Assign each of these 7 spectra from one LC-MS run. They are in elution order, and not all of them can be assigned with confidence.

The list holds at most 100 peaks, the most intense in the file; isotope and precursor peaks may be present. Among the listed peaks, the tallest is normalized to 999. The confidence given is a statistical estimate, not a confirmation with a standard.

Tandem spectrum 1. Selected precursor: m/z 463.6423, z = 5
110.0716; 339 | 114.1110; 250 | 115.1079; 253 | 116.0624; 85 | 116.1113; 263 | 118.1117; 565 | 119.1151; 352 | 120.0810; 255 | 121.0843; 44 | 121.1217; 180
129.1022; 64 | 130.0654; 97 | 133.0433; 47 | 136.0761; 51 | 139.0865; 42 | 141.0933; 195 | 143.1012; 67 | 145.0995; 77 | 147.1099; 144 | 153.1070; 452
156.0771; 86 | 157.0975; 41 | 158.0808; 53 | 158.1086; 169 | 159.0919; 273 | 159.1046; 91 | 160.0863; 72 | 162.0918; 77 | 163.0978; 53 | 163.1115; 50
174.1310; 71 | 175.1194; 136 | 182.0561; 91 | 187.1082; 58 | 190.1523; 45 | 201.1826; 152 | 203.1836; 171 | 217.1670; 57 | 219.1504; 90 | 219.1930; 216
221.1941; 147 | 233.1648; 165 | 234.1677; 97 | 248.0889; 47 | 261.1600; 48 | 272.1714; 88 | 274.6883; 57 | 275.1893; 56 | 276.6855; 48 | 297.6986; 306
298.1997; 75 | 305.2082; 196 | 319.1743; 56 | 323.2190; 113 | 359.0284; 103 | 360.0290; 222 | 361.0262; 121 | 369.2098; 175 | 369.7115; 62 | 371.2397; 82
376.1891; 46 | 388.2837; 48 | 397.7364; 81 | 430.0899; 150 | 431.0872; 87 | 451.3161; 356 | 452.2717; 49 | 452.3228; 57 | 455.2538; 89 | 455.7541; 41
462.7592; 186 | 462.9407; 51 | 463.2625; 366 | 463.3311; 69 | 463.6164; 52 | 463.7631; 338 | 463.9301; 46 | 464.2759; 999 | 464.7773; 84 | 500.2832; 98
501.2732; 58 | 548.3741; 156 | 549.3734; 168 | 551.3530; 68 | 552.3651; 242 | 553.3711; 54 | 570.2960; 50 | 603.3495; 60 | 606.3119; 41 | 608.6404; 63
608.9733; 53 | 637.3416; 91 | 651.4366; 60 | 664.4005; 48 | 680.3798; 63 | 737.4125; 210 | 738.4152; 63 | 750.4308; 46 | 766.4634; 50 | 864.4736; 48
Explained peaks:
110.0716 → immonium H
114.1110 → reporter ion
115.1079 → reporter ion
116.1113 → reporter ion
118.1117 → reporter ion
119.1151 → reporter ion
121.1217 → reporter ion
133.0433 → immonium C(cam)
159.0919 → immonium W
175.1194 → y1
272.1714 → y2
319.1743 → y5^2+
371.2397 → y3
500.2832 → y4
501.2732 → y8^2+
570.2960 → y11^3+
606.3119 → b2
608.6404 → y12^3+
608.9733 → y12^3+ isotope
637.3416 → y5
750.4308 → y6
864.4736 → y7
Suggested sequence: (+304.21)-WDC(+57.02)DK(+304.21)HNLHEVPR (95%)
Formula: C87[13C]14H156N30[15N]2O28S
Calculated monoisotopic mass: 2313.1898 Da
Matched intensity: 26%
Bond coverage: 10 of 12
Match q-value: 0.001
From protein: C-type lectin 1 (C7M84_021034, A0A3R7PW24)
Organism: Penaeus vannamei
Precursor neutral mass: 2313.175 Da
Order taken from the database: C3-K5

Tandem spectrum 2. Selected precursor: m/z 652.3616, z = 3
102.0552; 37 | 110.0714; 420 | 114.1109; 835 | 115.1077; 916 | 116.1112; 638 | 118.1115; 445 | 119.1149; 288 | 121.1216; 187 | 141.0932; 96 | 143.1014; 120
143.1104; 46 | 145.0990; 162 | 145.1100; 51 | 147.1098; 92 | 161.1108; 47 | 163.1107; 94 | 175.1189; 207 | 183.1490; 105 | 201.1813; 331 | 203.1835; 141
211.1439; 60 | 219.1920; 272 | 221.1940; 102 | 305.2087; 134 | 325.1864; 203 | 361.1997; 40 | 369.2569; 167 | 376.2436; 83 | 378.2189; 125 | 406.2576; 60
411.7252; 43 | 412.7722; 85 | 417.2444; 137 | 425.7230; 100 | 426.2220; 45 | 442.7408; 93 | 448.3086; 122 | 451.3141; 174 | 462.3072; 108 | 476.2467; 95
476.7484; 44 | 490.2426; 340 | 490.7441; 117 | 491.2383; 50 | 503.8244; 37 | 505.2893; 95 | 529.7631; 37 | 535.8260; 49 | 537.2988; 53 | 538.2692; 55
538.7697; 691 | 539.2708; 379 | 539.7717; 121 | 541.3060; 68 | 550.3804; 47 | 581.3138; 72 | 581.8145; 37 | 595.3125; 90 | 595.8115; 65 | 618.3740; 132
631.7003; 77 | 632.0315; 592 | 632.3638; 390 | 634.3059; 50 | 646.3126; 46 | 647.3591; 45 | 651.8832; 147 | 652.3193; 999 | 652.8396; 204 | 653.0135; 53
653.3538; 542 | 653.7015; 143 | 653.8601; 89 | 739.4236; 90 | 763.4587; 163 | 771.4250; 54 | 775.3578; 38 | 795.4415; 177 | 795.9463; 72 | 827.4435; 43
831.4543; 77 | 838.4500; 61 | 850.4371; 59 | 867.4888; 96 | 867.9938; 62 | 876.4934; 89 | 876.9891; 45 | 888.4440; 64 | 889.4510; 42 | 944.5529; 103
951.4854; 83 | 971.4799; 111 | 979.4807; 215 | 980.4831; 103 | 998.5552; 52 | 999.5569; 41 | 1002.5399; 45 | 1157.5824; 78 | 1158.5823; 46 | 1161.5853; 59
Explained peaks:
102.0552 → immonium E
110.0714 → immonium H
114.1109 → reporter ion
115.1077 → reporter ion
116.1112 → reporter ion
118.1115 → reporter ion
119.1149 → reporter ion
121.1216 → reporter ion
305.2087 → intact tag
376.2436 → b1
378.2189 → b4^2+
442.7408 → b5^2+
451.3141 → y1
505.2893 → b2
550.3804 → y2
595.3125 → b8^2+
595.8115 → b8^2+ isotope
618.3740 → b3
867.4888 → y5
Suggested sequence: (+304.21)-AEIHEFGTTDVK(+304.21) (85%)
Formula: C73[13C]14H139N21[15N]2O27
Calculated monoisotopic mass: 1954.0621 Da
Matched intensity: 31%
Bond coverage: 9 of 11
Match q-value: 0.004
From protein: Adenosine kinase (C7M84_024003, A0A3R7MPY8)
Organism: Penaeus vannamei
Precursor neutral mass: 1954.063 Da
Order taken from the database: F6-G7, T9-D10

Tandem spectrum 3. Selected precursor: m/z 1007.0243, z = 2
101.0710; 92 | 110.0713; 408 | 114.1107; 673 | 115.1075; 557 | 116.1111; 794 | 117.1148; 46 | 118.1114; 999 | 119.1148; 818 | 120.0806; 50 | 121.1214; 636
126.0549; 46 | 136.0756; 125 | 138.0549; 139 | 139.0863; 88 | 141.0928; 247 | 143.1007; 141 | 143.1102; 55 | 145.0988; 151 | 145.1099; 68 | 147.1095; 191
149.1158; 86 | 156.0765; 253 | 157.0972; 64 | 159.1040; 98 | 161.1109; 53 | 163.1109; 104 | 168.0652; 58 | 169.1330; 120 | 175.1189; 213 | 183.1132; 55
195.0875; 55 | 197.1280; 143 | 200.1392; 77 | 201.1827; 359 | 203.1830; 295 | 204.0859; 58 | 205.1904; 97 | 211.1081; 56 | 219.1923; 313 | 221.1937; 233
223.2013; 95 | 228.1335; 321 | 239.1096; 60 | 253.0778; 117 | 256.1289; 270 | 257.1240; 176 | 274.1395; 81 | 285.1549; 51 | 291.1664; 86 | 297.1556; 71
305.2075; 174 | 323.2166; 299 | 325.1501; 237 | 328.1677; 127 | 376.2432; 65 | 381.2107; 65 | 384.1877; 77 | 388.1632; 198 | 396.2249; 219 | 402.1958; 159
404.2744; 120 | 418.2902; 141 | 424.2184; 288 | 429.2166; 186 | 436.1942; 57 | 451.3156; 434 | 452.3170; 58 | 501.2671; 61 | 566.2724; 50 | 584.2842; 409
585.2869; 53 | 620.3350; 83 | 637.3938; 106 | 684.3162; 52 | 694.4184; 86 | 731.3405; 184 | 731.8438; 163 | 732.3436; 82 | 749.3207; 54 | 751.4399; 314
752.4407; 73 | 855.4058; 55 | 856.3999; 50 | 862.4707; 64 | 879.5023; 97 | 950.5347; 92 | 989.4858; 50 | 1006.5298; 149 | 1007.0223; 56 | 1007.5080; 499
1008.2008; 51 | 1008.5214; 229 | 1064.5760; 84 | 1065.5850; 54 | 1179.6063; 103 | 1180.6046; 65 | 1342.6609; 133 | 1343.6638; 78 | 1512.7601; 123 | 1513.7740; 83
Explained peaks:
101.0710 → immonium Q
114.1107 → reporter ion
115.1075 → reporter ion
116.1111 → reporter ion
117.1148 → reporter ion
118.1114 → reporter ion
119.1148 → reporter ion
121.1214 → reporter ion
136.0756 → immonium Y
256.1289 → b3-18
257.1240 → internal-AQG
274.1395 → b3
285.1549 → internal-QVG
384.1877 → b4-18
402.1958 → b4
451.3156 → y1
452.3170 → y1 isotope
501.2671 → b5
637.3938 → y2
694.4184 → y3
751.4399 → y4
752.4407 → y4 isotope
862.4707 → y5-17
879.5023 → y5
950.5347 → y6
1007.0223 → precursor^2+
1064.5760 → y7
1065.5850 → y7 isotope
1179.6063 → y8
1180.6046 → y8 isotope
1342.6609 → y9
1343.6638 → y9 isotope
1512.7601 → y11
1513.7740 → y11 isotope
Suggested sequence: SSVQVGLYDNAQGGWK(+304.21) (99%)
Formula: C82[13C]7H137N24[15N]O28
Calculated monoisotopic mass: 2012.0270 Da
Matched intensity: 45%
Bond coverage: 12 of 15
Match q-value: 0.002
From protein: Beta-1,3-glucan-binding protein (C7M84_006714, A0A3R7PKG4)
Organism: Penaeus vannamei
Precursor neutral mass: 2012.034 Da
Order taken from the database: S1-V3, G6-L7

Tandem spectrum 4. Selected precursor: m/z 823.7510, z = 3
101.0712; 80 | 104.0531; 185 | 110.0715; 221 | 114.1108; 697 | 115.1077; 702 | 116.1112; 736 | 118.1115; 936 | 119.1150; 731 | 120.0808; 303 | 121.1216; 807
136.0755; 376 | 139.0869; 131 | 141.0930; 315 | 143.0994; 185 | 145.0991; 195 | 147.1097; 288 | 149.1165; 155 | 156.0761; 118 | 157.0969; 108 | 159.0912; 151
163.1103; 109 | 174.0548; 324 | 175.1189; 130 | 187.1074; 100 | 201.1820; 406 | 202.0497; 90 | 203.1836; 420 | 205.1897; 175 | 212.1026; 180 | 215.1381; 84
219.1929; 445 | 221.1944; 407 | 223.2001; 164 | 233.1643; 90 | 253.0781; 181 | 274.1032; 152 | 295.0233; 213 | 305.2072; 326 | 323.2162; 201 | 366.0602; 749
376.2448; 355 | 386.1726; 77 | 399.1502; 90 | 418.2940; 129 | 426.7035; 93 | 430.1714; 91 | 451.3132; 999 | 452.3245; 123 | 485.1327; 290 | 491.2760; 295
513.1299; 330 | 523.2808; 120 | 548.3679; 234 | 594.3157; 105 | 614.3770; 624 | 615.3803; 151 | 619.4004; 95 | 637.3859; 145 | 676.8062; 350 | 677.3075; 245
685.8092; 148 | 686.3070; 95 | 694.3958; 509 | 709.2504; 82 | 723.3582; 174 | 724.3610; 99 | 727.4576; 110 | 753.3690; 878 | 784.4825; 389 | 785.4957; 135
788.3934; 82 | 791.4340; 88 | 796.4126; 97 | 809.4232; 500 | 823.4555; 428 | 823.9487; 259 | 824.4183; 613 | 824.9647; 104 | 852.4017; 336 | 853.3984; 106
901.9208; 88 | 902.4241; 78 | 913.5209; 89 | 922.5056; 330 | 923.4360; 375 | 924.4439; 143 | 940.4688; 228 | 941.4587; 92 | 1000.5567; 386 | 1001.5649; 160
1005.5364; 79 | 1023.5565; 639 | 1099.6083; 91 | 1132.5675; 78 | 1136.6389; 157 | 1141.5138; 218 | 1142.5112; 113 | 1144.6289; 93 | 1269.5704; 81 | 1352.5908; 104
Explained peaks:
101.0712 → immonium Q
104.0531 → immonium M
114.1108 → reporter ion
115.1077 → reporter ion
116.1112 → reporter ion
118.1115 → reporter ion
119.1150 → reporter ion
121.1216 → reporter ion
136.0755 → immonium Y
159.0912 → immonium W
274.1032 → internal-SEG
305.2072 → intact tag
376.2448 → b1
451.3132 → y1
523.2808 → b2
594.3157 → b3
614.3770 → y2
615.3803 → y2 isotope
723.3582 → b4
724.3610 → b4 isotope
727.4576 → y3
784.4825 → y4
809.4232 → y11^2+
852.4017 → b5
853.3984 → b5 isotope
913.5209 → y5
923.4360 → b6
924.4439 → b6 isotope
1000.5567 → y6
1001.5649 → y6 isotope
1099.6083 → y7
1141.5138 → b7
1142.5112 → b7 isotope
1269.5704 → b8
1352.5908 → b9-18
Suggested sequence: (+304.21)-AM(+15.99)AEEAW(+31.99)QTVSEGLYK(+304.21) (90%)
Formula: C94[13C]14H169N25[15N]2O36S
Calculated monoisotopic mass: 2468.2355 Da
Matched intensity: 45%
Bond coverage: 15 of 15
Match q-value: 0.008
From protein: Angiotensin-converting enzyme (C7M84_002895, A0A3R7PPB7)
Organism: Penaeus vannamei
Precursor neutral mass: 2468.231 Da
Order taken from the database: none

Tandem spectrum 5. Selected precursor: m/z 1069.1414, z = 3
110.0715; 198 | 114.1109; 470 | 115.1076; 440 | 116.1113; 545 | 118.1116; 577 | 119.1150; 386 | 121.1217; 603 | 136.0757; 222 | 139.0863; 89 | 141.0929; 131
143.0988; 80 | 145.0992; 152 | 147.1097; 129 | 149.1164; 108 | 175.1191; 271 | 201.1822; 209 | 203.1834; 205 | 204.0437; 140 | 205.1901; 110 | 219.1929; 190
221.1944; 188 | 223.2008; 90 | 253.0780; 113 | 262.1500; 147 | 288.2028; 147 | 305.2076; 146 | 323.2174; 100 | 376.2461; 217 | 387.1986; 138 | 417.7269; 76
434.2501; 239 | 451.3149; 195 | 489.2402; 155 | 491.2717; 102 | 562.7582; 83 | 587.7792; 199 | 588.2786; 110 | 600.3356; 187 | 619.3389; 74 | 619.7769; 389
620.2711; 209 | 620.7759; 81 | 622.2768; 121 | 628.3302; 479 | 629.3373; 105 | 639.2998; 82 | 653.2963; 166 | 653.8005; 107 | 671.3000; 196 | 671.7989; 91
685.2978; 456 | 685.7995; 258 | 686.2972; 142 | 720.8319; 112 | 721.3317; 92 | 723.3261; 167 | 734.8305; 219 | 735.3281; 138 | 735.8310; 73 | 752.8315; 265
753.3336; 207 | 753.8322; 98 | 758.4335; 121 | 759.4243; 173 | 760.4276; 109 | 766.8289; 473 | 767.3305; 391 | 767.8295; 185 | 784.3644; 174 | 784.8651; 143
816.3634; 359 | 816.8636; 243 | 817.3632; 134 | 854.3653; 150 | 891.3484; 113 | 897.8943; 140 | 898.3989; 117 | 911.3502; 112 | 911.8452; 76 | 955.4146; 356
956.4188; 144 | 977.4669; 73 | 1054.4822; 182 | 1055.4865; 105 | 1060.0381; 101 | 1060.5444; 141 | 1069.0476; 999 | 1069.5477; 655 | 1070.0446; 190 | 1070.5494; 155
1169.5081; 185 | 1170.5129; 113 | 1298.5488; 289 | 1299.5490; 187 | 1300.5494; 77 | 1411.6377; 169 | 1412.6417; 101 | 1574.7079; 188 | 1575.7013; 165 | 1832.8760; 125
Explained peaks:
110.0715 → immonium H
114.1109 → reporter ion
115.1076 → reporter ion
116.1113 → reporter ion
118.1116 → reporter ion
119.1150 → reporter ion
121.1217 → reporter ion
136.0757 → immonium Y
175.1191 → y1
262.1500 → y2
434.2501 → b1
622.2768 → y6
723.3261 → y7
854.3653 → y8
955.4146 → y9
956.4188 → y9 isotope
1054.4822 → y10
1055.4865 → y10 isotope
1169.5081 → y11
1170.5129 → y11 isotope
1298.5488 → y12
1299.5490 → y12 isotope
1300.5494 → y12 2nd isotope
1411.6377 → y13
1412.6417 → y13 isotope
Suggested sequence: (+304.21)-ESHPHDMN(+0.98)MYVFIEDVTMTSGSESR via the M+1 peak (70%); else (+304.21)-ESHPHDMNMYVFIEDVTMTSGSESR via the M+2 peak (20%)
Either deamidation, or the instrument picked a heavier isotope.
From protein: CTLU (A0A6B9D0F3)
Organism: Penaeus vannamei
Precursor neutral mass: 3204.402 Da (M+1 peak)

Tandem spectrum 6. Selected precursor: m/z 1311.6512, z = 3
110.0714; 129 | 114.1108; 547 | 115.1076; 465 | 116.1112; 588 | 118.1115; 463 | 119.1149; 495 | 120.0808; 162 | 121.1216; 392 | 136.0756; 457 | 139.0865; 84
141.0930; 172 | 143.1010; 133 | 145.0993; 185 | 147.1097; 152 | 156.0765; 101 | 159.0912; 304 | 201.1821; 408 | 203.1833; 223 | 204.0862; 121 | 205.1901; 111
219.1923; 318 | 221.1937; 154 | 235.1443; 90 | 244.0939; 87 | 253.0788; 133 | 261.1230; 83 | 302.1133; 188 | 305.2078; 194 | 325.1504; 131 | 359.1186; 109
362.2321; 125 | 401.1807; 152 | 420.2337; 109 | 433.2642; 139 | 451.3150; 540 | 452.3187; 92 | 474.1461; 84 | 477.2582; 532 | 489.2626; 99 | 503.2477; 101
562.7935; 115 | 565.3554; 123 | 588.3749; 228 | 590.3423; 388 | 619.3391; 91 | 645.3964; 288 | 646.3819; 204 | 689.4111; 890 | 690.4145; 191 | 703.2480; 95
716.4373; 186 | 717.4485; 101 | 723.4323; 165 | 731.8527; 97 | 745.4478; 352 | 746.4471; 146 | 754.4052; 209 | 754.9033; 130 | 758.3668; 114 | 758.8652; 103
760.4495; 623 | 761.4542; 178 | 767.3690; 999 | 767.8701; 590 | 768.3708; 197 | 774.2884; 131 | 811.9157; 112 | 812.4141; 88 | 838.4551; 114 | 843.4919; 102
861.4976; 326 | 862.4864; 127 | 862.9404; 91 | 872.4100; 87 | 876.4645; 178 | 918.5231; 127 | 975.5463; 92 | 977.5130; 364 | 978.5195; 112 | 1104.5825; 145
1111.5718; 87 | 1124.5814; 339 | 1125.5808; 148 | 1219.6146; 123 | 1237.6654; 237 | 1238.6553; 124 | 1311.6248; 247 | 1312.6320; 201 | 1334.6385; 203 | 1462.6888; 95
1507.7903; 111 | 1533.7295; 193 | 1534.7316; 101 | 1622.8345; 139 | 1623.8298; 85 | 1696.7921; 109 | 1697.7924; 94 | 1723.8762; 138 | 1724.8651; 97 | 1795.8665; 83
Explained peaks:
110.0714 → immonium H
114.1108 → reporter ion
115.1076 → reporter ion
116.1112 → reporter ion
118.1115 → reporter ion
119.1149 → reporter ion
121.1216 → reporter ion
136.0756 → immonium Y
159.0912 → immonium W
244.0939 → internal-DQ
302.1133 → internal-WD
359.1186 → internal-DDQ
362.2321 → b1
401.1807 → internal-VWD
451.3150 → y1
452.3187 → y1 isotope
477.2582 → b2
489.2626 → y6^2+
562.7935 → y7^2+
588.3749 → y2
590.3423 → b3
619.3391 → y8^2+
645.3964 → y3
689.4111 → b4
690.4145 → b4 isotope
716.4373 → y4
754.4052 → y11^2+
754.9033 → y11^2+ isotope
760.4495 → b5
761.4542 → b5 isotope
811.9157 → y12^2+
812.4141 → y12^2+ isotope
843.4919 → b6-18
861.4976 → b6
876.4645 → y5
918.5231 → b7
975.5463 → b8
977.5130 → y6
978.5195 → y6 isotope
1104.5825 → b9
1124.5814 → y7
1125.5808 → y7 isotope
1219.6146 → b10
1237.6654 → y8
1334.6385 → b11
1462.6888 → b12
1507.7903 → y11
1533.7295 → b13
1534.7316 → b13 isotope
1622.8345 → y12
1623.8298 → y12 isotope
1696.7921 → b14
1697.7924 → b14 isotope
1723.8762 → y13
1724.8651 → y13 isotope
1795.8665 → b15
Suggested sequence: (+304.21)-GDLVATGGEDDQAYVWDITN(+0.98)GNVLFTC(+57.02)AGHK(+304.21) (90%)
Formula: C158[13C]14H262N44[15N]2O57S
Calculated monoisotopic mass: 3931.9148 Da
Matched intensity: 63%
Bond coverage: 26 of 30
From protein: Angio-associated migratory cell protein (C7M84_021912, A0A3R7MLI3)
Organism: Penaeus vannamei
Precursor neutral mass: 3931.932 Da
Order taken from the database: W16-I18, G21-V23

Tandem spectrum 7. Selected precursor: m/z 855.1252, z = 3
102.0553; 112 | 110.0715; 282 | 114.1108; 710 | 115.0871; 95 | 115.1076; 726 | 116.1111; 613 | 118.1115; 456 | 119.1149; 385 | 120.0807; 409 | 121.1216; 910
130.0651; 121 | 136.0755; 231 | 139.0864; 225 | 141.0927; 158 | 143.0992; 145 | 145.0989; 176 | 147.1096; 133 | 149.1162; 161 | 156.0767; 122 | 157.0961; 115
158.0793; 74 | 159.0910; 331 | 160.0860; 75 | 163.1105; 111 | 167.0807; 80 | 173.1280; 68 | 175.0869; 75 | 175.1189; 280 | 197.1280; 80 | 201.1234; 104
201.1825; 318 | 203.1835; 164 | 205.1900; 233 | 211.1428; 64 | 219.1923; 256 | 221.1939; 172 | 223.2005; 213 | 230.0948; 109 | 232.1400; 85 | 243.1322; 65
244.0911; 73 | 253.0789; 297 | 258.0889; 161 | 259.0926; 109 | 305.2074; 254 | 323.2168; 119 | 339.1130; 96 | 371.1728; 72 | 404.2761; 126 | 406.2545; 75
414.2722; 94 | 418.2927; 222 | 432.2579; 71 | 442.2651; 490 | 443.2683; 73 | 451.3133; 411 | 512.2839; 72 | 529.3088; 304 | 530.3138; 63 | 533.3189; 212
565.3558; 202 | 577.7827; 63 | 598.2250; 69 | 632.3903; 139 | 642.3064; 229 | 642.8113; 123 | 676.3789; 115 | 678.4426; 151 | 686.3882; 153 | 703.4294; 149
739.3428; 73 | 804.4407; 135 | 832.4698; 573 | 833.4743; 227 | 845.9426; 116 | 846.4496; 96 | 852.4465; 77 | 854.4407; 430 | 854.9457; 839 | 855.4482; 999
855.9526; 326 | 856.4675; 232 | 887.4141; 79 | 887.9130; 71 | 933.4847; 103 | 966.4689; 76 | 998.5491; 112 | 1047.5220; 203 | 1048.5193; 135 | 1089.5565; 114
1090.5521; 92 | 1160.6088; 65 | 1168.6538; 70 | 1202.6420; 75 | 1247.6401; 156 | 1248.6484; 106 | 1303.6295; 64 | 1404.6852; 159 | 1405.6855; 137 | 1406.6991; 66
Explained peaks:
102.0553 → immonium E
114.1108 → reporter ion
115.1076 → reporter ion
116.1111 → reporter ion
118.1115 → reporter ion
119.1149 → reporter ion
121.1216 → reporter ion
175.1189 → y1
371.1728 → internal-PC(+57.02)L
418.2927 → b1
432.2579 → y4
512.2839 → y5-17
529.3088 → y5
530.3138 → y5 isotope
533.3189 → b2
632.3903 → b3
676.3789 → y6
703.4294 → b4
804.4407 → y7
832.4698 → b5
833.4743 → b5 isotope
933.4847 → y8
1047.5220 → y9
1048.5193 → y9 isotope
1089.5565 → b7
1090.5521 → b7 isotope
1160.6088 → y10
1202.6420 → b8
1247.6401 → y11
1248.6484 → y11 isotope
Suggested sequence: (+304.21)-LDVAEPC(+57.02)LISINEQFPGSLR via the M+1 peak (99%)
Formula: C106[13C]7H184N29[15N]O35S
Calculated monoisotopic mass: 2561.3466 Da
Matched intensity: 38%
Bond coverage: 16 of 19
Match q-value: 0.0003
From protein: ER membrane protein complex subunit 2 (C7M84_012010, A0A423T036)
Organism: Penaeus vannamei
Precursor neutral mass: 2562.354 Da (M+1 peak)
Order taken from the database: P6-C7, G17-L19

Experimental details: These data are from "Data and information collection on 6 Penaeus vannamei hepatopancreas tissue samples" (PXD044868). The sample was taken from Penaeus vannamei. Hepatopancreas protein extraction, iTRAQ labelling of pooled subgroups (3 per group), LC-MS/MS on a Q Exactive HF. Experimental condition: material: hepatopancreas; treatment: white spot syndrome virus infection; time: 12 h post infection. Digestion: trypsin. Measurements were performed with Q Exactive HF as the instrument.